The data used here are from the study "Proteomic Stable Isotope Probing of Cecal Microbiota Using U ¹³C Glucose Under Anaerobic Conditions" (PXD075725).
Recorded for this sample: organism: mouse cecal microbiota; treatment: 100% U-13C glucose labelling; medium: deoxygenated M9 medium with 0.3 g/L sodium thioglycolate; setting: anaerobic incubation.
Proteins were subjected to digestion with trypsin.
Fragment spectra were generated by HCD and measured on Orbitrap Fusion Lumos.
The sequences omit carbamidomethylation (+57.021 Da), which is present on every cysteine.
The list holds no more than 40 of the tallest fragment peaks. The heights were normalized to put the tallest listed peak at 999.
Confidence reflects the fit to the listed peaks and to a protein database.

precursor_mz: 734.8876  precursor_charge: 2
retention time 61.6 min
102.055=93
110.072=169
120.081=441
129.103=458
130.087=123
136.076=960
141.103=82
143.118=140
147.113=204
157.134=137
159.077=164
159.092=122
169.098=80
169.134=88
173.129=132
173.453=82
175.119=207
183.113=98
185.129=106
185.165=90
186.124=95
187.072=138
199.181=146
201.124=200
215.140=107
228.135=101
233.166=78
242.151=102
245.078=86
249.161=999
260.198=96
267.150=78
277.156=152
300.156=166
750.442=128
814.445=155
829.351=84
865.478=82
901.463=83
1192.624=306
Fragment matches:
- 129.103: y1-H2O
- 130.087: y1-NH3
- 136.076: immonium Y
- 147.113: y1
- 249.161: a2
- 260.198: y2
- 277.156: b2
- 750.442: y6
- 1192.624: y11
Shortlist: {"YIGDGNVYDVLIK": "probable"}
Formula: C68H105N15O21
Error: -0.2 ppm
Share of listed intensity explained: 47%
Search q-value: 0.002
Measured neutral mass: 1467.761 Da
Order not shown by the fragments: Y1-I2, G3-V7, Y8-L11